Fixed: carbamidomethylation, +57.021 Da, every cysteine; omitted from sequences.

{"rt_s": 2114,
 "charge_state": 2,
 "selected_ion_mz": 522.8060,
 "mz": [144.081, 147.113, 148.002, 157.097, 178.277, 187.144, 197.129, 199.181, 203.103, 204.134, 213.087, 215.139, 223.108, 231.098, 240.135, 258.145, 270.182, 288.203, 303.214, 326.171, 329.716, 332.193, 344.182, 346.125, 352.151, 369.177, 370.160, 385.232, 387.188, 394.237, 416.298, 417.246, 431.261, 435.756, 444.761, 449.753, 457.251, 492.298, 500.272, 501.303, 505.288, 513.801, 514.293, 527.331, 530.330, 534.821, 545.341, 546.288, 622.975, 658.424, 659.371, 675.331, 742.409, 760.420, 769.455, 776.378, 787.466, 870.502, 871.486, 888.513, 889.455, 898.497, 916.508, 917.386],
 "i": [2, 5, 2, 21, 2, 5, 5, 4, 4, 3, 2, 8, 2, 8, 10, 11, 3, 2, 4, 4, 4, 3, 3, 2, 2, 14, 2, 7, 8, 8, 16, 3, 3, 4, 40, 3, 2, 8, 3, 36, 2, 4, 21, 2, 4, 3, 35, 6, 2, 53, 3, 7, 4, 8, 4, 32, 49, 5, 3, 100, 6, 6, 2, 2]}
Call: [+43.0058]-ITEIELRK (80%)
Measured neutral mass: 1043.597 Da
Labelled peaks: y1 (147.113); b1 (157.097); internal TE-CO (203.103); internal TE-H2O (213.087); internal TE (231.098); b2-H2O (240.135); b2 (258.145); y2 (303.214); internal TEI-H2O (326.171); y5(2+) (329.716); internal TEI (344.182); b3-H2O (369.177); y6-H2O(2+) (385.232); b3 (387.188); y6(2+) (394.237); y3 (416.298); y7-H2O(2+) (435.756); y7(2+) (444.761); b7(2+) (449.753); b4 (500.272); p-H2O(2+) (513.801); p-NH3(2+) (514.293); y4-H2O (527.331); y4 (545.341); y5 (658.424); y6-H2O (769.455); y6 (787.466); y7-H2O (870.502); y7-NH3 (871.486); y7 (888.513); b7 (898.497)

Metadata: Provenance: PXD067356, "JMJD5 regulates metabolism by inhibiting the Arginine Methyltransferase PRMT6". Organisms in this study: Homo sapiens and Mus musculus. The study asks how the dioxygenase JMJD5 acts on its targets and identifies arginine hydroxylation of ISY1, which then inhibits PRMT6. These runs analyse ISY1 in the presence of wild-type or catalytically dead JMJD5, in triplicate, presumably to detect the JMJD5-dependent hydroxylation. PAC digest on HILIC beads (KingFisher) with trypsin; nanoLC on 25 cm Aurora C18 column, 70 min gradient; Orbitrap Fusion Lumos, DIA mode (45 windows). enzyme=trypsin. These are HCD spectra acquired on Orbitrap Fusion Lumos.